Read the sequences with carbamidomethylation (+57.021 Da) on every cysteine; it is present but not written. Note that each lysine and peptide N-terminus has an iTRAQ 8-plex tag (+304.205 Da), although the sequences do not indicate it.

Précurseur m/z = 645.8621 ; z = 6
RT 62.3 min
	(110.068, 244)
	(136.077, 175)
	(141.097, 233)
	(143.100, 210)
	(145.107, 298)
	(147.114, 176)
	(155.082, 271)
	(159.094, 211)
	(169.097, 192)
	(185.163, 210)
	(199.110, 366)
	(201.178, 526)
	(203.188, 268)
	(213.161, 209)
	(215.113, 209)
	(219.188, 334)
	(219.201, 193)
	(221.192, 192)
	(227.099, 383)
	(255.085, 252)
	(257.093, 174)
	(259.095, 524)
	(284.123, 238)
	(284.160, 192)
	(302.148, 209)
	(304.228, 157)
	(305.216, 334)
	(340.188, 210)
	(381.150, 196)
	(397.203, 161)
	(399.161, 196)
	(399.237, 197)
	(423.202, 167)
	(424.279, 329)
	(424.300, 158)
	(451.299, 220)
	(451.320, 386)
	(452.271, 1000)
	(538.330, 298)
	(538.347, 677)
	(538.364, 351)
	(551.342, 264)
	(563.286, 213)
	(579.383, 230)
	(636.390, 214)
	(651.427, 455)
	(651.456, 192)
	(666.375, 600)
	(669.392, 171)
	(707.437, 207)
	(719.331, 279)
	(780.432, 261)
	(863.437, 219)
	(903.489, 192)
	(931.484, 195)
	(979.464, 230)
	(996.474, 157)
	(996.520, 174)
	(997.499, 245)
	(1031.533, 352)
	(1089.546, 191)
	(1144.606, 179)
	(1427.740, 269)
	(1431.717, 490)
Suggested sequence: FVDNTDPAGIDHQIAQLGPELASTLVIVISK (weak)
Neutral mass: 3869.129 Da
Annotated peaks: b1 452.271 | y2 538.347 | b3 666.375 | b11-H2O 1431.717 | y3 651.427 | y1 451.320 | y7++ 538.364 | a1 424.279 | b2 551.342 | b4 780.432 | imm H 110.068 | int. DPA 284.123 | b6-NH3 979.464 | b5-H2O 863.437 | int. DHQ 381.150 | int. LGPE 397.203 | b6 996.474

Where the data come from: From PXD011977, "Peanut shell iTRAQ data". organism=Arachis hypogaea. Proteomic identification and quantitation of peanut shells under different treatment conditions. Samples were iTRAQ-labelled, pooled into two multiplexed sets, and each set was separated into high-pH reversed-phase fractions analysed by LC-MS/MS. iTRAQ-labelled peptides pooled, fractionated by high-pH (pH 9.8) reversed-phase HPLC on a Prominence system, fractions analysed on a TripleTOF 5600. The sample: run type: fraction series; material: shell; extract: high-pH reversed-phase peptide fraction; itraq channels: mixed treatment conditions. The proteins had been digested by trypsin. Instrument for these spectra: TripleTOF 5600.